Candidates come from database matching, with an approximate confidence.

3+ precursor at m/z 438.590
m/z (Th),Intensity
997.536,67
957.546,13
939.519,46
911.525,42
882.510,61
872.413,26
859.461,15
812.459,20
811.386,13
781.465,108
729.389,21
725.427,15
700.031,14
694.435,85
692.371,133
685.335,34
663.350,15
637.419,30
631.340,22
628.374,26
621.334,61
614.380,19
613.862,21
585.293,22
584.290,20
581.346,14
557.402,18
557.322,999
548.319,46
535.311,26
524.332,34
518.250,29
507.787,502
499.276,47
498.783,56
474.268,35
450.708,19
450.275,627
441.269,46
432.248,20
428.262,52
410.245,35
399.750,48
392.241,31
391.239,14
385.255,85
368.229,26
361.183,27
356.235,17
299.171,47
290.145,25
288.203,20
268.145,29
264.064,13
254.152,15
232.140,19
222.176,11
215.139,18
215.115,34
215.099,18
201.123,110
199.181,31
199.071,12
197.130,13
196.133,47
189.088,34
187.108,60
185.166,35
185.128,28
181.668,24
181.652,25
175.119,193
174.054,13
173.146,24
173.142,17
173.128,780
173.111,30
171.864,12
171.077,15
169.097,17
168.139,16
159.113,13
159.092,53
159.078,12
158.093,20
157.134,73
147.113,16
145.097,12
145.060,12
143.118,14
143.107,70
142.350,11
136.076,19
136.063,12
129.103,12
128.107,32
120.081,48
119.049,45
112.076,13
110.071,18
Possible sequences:
1. SLVDTSGLRPLR: firm
Modifications: none; Chemical formula: C56H100N18O18; Protein: Probable phosphomannomutase PmmA (PMM) (Phosphomannose mutase) (pmmA, O86374); Taxon: Mycobacterium tuberculosis; Precursor neutral mass: 1312.748 Da; Order not shown by the fragments: G7-R9
Ions assigned:
m/z 145.060: int. SG
m/z 158.093: y(1)-NH3
m/z 171.077: int. TS-H2O
m/z 173.128: a(2)
m/z 175.119: y(1)
m/z 189.088: int. TS
m/z 201.123: b(2)
m/z 288.203: y(2)
m/z 356.235: y(6)^2
m/z 368.229: y(3)-NH3
m/z 385.255: y(3)
m/z 391.239: y(7)-NH3^2
m/z 399.750: y(7)^2
m/z 441.269: y(8)-H2O^2
m/z 450.275: y(8)^2
m/z 498.783: y(9)-H2O^2
m/z 499.276: y(9)-NH3^2
m/z 507.787: y(9)^2
m/z 524.332: y(4)-NH3
m/z 548.319: y(10)-H2O^2
m/z 557.322: y(10)^2
m/z 585.293: b(6)-H2O
m/z 613.862: y(11)^2
m/z 637.419: y(5)-NH3
m/z 694.435: y(6)-NH3
m/z 781.465: y(7)-NH3
m/z 882.510: y(8)-NH3
m/z 997.536: y(9)-NH3
Apparently also in the isolation window: ALAFIEGR, 2+, precursor 438.75. Ions: b(2) 185.128, y(2) 232.140, y(3) 361.183, y(4) 474.268, y(5) 621.334, y(6) 692.371

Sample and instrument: The sample was prepared from Mycobacterium tuberculosis H37Rv. The protease used was trypsin. Run on Orbitrap Eclipse.